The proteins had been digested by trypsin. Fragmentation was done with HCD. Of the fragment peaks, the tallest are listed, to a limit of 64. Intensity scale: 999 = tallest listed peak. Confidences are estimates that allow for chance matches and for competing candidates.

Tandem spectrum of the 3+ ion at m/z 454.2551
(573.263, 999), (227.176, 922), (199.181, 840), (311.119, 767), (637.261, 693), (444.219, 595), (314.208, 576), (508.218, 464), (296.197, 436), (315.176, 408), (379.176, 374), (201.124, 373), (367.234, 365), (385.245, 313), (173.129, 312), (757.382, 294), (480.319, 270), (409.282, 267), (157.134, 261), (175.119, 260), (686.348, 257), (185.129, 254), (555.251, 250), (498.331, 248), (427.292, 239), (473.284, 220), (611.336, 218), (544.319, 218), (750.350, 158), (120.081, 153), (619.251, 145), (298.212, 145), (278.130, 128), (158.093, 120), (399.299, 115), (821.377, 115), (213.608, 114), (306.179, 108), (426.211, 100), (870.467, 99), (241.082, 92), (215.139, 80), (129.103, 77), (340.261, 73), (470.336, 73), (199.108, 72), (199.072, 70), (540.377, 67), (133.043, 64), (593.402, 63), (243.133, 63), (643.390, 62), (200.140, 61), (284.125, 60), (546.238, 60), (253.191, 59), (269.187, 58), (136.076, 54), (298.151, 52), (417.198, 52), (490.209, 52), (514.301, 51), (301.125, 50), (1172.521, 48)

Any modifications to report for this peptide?
Yes, the peptide carries oxidation on M11.

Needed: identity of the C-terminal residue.
R = arginine.

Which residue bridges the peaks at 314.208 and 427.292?
The spacing of 113.084 matches leucine or isoleucine (L/I), whose residue mass is 113.084.

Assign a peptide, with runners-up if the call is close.
LISLIAIEEGM[Oxidation]R [almost certain]

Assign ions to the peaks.
y1 +R (175.119), y3 +GM[Oxidation] (379.176), y4 +E (508.218), y5 +E (637.261), y6 +I (750.350), y7 +A (821.377), b2 +LI (227.176), b3 +S (314.208), b4 +L (427.292), b5 +I (540.377), y1-NH3 (158.093), y3-CH4SO (315.176), y4-CH4SO (444.219), y4-H2O (490.209), y5-CH4SO (573.263), y5-H2O (619.251), y6-CH4SO (686.348), y7-CH4SO (757.382), y8-CH4SO (870.467), b3-H2O (296.197), b4-H2O (409.282), b6-H2O (593.402), a2 (199.181), a4 (399.299), int(LIA) (298.212), int(SLIA) (385.245)

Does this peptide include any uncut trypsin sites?
No.